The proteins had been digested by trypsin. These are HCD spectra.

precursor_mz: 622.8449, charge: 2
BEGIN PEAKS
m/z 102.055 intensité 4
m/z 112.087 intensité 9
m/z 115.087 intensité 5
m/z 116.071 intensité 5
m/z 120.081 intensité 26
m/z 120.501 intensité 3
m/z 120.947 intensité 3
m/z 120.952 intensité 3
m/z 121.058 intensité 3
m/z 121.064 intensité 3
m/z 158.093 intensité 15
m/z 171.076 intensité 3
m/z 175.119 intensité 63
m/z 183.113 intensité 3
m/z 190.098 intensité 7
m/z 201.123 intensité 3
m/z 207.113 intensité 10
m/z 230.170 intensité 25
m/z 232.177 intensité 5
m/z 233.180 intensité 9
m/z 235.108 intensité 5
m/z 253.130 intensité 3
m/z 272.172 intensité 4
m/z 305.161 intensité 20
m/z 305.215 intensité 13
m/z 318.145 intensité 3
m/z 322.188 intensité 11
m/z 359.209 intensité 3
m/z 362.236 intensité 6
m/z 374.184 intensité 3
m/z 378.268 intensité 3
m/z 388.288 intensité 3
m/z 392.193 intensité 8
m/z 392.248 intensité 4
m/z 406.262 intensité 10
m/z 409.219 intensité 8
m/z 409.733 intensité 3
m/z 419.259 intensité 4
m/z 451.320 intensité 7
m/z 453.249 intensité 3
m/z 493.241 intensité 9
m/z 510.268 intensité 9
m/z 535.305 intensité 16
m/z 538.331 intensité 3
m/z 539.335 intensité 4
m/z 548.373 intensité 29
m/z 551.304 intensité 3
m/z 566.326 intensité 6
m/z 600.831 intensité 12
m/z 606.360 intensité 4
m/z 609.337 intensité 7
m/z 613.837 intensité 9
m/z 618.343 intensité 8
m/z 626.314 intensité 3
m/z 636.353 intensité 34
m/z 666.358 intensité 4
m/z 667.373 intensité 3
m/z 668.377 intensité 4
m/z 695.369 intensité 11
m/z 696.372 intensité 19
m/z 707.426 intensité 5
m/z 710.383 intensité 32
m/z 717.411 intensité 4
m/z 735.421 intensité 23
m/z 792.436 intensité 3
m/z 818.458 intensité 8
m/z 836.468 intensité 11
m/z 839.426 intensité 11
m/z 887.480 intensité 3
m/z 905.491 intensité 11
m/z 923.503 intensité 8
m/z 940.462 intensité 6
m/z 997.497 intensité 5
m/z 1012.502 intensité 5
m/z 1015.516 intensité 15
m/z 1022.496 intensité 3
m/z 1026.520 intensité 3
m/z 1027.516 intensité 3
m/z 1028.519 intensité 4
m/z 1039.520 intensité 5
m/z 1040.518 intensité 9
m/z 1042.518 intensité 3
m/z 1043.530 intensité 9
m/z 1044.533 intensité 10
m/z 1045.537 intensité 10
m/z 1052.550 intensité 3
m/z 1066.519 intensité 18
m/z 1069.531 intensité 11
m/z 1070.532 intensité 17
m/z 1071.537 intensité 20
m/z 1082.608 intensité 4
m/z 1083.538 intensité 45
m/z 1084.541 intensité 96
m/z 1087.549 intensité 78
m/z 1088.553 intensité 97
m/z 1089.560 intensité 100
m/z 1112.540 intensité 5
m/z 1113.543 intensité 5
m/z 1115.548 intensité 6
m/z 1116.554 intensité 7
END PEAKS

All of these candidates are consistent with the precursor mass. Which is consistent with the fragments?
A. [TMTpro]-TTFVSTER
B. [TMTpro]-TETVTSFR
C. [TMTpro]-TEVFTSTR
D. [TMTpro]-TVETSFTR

[TMTpro]-TETVTSFR, option B. Matches (b and y ions) = 3 for A, 13 for B, 5 for C and 5 for D.

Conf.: confident
Ion assignments: 102.055 (Imm-E) | 112.087 (Imm-R-NH3) | 120.081 (Imm-F) | 158.093 (y1-NH3) | 175.119 (y1) | 305.161 (y2-NH3) | 305.215 (whole tag) | 322.188 (y2) | 378.268 (a1) | 392.193 (y3-NH3) | 406.262 (b1) | 409.219 (y3) | 493.241 (y4-NH3) | 510.268 (y4) | 535.305 (b2) | 609.337 (y5) | 613.837 (prec-H2O++) | 618.343 (b3-H2O) | 636.353 (b3) | 707.426 (a4) | 710.383 (y6) | 717.411 (b4-H2O) | 735.421 (b4) | 818.458 (b5-H2O) | 836.468 (b5) | 839.426 (y7) | 905.491 (b6-H2O) | 923.503 (b6) | 1052.550 (b7-H2O)